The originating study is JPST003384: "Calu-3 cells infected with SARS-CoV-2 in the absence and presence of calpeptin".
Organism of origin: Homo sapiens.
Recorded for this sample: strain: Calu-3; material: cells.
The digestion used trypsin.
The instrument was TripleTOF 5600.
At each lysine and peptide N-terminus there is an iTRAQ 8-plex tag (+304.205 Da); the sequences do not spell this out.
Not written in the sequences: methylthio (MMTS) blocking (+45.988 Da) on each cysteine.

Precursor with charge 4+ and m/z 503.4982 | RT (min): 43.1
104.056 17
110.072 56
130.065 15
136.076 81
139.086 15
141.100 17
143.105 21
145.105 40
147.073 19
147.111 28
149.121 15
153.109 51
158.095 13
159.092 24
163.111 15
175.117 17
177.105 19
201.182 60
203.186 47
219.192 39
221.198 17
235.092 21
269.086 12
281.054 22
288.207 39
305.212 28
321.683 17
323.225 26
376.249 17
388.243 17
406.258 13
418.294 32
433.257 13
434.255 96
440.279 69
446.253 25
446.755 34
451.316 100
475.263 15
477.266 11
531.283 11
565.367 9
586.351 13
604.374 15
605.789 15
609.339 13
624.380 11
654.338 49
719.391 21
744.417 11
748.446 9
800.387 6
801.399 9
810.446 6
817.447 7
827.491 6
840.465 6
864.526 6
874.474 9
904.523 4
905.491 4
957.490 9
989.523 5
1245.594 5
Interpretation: EYGFCIMDNHK (0.99)
Chemical formula: C74[13C]14H135N21[15N]2O24S3
Precursor error: +0.7 ppm
Intensity explained: 32%
Cleavages seen: 6 of 10
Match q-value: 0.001
Species: Homo sapiens
Order not fixed by the main ion series: Y2-G3, I6-M7, D8-H10
Peak assignments: imm. M = 104.056, imm. H = 110.072, imm. Y = 136.076, cleaved tag = 305.212, a1 = 406.258, b1 = 434.255, y1 = 451.316, y6++ = 531.283, y7++ = 605.789, b3 = 654.338, b4 = 801.399, y4 = 817.447